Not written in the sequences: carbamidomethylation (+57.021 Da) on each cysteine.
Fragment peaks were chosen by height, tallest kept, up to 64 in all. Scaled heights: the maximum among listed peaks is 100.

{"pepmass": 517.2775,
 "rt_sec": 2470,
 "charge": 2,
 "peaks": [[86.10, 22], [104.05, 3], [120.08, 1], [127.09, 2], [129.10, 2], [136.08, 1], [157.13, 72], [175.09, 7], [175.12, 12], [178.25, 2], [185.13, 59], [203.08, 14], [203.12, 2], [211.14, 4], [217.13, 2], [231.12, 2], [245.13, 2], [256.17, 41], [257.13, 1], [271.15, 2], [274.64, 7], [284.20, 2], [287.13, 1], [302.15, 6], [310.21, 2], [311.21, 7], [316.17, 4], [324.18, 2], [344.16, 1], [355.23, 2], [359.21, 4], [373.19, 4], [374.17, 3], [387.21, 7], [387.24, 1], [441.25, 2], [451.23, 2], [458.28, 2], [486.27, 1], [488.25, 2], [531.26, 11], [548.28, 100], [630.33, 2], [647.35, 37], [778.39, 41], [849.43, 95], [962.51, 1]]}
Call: ALAMVPFER
Estimated probability: 0.99
Precursor mass error: -2.1 ppm | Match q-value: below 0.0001
Ions assigned: 86.10 -> Imm-L/I; 104.05 -> Imm-M; 120.08 -> Imm-F; 157.13 -> a2; 175.09 -> internal AM-28; 175.12 -> y1; 185.13 -> b2; 203.08 -> internal AM; 203.12 -> internal MV-28; 217.13 -> internal PF-28; 231.12 -> internal MV; 245.13 -> internal PF; 256.17 -> b3; 274.64 -> y4^2; 287.13 -> y2-17; 302.15 -> internal AMV; 316.17 -> internal LAM; 324.18 -> y5^2; 359.21 -> a4; 374.17 -> internal PFE; 387.21 -> b4; 451.23 -> y3; 458.28 -> a5; 486.27 -> b5; 531.26 -> y4-17; 548.28 -> y4; 630.33 -> y5-17; 647.35 -> y5; 778.39 -> y6; 849.43 -> y7; 962.51 -> y8

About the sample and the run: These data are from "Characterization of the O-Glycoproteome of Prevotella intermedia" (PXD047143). Sample from Prevotella intermedia ATCC 25611 = DSM 20706. Sample details: strain: ATCC 25611. The peptides result from digestion with trypsin. Run on Orbitrap Fusion Lumos.